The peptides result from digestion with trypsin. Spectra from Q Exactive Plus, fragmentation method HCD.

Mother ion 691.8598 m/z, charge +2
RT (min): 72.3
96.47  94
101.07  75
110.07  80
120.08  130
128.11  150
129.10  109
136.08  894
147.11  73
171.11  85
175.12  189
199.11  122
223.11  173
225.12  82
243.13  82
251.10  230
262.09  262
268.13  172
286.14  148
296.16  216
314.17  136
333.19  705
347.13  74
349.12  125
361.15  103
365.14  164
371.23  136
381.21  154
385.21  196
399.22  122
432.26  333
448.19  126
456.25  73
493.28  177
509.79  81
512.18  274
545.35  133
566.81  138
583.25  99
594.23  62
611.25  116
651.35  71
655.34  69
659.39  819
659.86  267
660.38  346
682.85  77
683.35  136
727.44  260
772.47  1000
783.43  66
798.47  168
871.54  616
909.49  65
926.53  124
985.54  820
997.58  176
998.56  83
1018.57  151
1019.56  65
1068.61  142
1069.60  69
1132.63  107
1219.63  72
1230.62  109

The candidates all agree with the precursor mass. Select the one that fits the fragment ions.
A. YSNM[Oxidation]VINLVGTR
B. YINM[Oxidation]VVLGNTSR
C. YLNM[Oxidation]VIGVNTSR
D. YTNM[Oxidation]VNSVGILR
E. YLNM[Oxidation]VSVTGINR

(A)
Tally of matched b and y ions: 16 for A, 2 for B, 2 for C, 2 for D and 3 for E.

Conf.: very strong, 99%
Ion assignments: 772.47: y7; 136.08: Y immonium; 659.39: y6; 333.19: y3; 871.54: y8; 432.26: y4; 512.18: b4; 659.86: p-CH4SO^2; 262.09: int NM[Oxidation]; 251.10: b2; 175.12: y1; 223.11: a2; 365.14: b3; 1018.57: y9; 1068.61: y10-CH4SO; 566.81: y10^2; 683.35: p-NH3^2; 371.23: int LVGT; 545.35: y5; 448.19: b4-CH4SO; 349.12: int SNM[Oxidation]; 611.25: b5; 1132.63: y10; 361.15: int NM[Oxidation]V; 583.25: a5; 509.79: y9^2; 682.85: p-H2O^2; 347.13: b3-H2O; 1219.63: y11; 594.23: b5-NH3